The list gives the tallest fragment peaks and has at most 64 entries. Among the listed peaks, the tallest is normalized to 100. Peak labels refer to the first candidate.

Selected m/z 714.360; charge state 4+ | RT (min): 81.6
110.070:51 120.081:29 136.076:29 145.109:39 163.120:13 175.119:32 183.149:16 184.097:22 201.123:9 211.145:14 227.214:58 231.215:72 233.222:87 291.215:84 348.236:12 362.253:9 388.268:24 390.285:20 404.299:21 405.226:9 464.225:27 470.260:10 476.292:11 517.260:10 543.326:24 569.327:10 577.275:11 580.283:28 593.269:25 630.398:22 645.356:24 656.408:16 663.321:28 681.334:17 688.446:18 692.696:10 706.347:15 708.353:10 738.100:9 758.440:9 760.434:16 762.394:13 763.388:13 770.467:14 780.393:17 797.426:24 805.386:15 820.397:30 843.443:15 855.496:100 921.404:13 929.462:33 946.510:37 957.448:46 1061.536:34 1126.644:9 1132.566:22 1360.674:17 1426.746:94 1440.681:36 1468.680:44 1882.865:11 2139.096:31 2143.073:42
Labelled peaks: 175.119 is y1, 645.356 is y5, 758.440 is y6, 855.496 is y7, 1126.644 is y10, 464.225 is b3, 593.269 is b4, 706.347 is b5, 820.397 is b7, 957.448 is b8, 1468.680 is b13, 1882.865 is b17-H2O, 929.462 is a8, 1440.681 is a13, 110.070 is imm. H, 120.081 is imm. F, 145.109 is whole tag
Best match: [iTRAQ4plex]-FGDEIGGHVMSGHIM[Oxidation]ATVPIVEIER 0.80; else [iTRAQ4plex]-FGDEIGGHVM[Oxidation]SGHIMATVPIVEIER 0.10
The fragments leave the site open.

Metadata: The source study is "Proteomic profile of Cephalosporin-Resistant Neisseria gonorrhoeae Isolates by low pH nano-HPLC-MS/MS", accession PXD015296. Organism(s): Neisseria gonorrhoeae. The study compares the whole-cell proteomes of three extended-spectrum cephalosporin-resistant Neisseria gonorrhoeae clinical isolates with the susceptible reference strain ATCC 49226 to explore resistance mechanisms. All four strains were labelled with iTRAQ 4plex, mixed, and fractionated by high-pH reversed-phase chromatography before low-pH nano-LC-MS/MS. Sample details: material: cells; medium: GC agar; time: 20 h growth; extract: whole-cell lysate, tryptic peptides; itraq channels: reference strain ATCC 49226 (114) and three cephalosporin-resistant clinical isolates (115, 116, 117). Digested with trypsin. Instrument for these spectra: Q Exactive.